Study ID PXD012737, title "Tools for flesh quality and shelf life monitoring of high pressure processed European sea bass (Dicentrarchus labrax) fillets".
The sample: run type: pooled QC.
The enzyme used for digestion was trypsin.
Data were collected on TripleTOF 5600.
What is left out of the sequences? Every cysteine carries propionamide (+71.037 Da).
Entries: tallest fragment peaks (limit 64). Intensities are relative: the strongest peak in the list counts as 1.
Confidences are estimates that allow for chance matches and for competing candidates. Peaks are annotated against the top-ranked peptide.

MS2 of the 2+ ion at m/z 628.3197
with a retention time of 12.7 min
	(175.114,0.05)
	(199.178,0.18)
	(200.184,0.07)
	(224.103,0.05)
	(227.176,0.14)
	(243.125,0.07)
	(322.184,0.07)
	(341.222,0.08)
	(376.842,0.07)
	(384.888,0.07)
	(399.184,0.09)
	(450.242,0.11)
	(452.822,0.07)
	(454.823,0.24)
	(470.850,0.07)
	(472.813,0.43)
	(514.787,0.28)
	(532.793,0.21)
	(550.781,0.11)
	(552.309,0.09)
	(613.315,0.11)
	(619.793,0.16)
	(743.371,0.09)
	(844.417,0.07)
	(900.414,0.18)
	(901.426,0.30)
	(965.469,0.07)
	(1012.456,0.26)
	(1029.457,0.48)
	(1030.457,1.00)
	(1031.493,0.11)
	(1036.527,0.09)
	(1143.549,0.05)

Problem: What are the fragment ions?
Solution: 322.18 is y2 +FR | 450.24 is y3 +Q | 613.32 is y4 +Y | 900.41 is y7 +GTE | 1029.46 is y8 +E | 227.18 is b2 +LI | 199.18 is a2 | 619.79 is precursor-NH3 2+

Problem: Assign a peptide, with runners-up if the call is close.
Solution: LIEGTEYQFR (confidence 99%)